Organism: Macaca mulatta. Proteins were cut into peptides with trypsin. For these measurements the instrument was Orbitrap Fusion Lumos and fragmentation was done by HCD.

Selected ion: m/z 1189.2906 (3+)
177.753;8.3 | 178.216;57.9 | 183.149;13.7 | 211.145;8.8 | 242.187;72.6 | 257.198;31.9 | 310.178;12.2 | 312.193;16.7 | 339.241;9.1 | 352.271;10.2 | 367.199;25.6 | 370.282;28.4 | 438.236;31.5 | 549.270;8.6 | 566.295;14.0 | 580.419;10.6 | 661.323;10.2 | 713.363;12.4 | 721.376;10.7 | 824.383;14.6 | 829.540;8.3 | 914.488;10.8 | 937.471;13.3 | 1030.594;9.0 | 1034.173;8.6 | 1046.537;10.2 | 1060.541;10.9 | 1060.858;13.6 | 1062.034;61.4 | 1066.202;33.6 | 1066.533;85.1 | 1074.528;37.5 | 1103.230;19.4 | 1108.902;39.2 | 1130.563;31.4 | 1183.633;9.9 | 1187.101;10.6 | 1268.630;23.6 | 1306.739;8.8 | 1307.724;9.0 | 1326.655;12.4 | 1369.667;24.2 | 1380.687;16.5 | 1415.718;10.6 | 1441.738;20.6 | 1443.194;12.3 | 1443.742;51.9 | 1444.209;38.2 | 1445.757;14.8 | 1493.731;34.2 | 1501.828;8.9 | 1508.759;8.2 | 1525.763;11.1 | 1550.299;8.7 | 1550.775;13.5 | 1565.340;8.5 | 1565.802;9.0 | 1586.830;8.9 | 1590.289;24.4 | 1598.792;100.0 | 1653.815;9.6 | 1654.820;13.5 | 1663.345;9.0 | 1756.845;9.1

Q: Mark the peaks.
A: y2 +YK (310.178), y3 +G (367.199), y4 +A (438.236), y5 +Q (566.295), y6 +F (713.363), y13 (1441.738), y13^2 (721.376), y15 +PD (1653.815), y19^2 (1062.034), y20^2 +H (1130.563), y21^2 +I (1187.101), y22^2 +Y (1268.630), y24^2 +SD (1369.667), y25^2 +F (1443.194), y26^2 +T (1493.731), y28^2 +PI (1598.792), y28^3 (1066.202), y29^3 +K (1108.902), b2 +LK (242.187), b3 +K (370.282), b5 +PI (580.419), b9 (1030.594), b11 +YI (1306.739), y5-NH3 (549.270), y28-NH3^2 (1590.289), b3-H2O (352.271), int. PI-CO (183.149), int. PI (211.145), int. KK (257.198), int. PIT (312.193), int. KPI (339.241), int. PITFSD (661.323), y28^3 M+1 (1066.533), y15 M+1 (1654.820)

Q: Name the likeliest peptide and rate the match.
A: LKKPITFSDYIHPVC[Carbamidomethyl]LPDRETAASLFQAGYK
Probability correct: 99%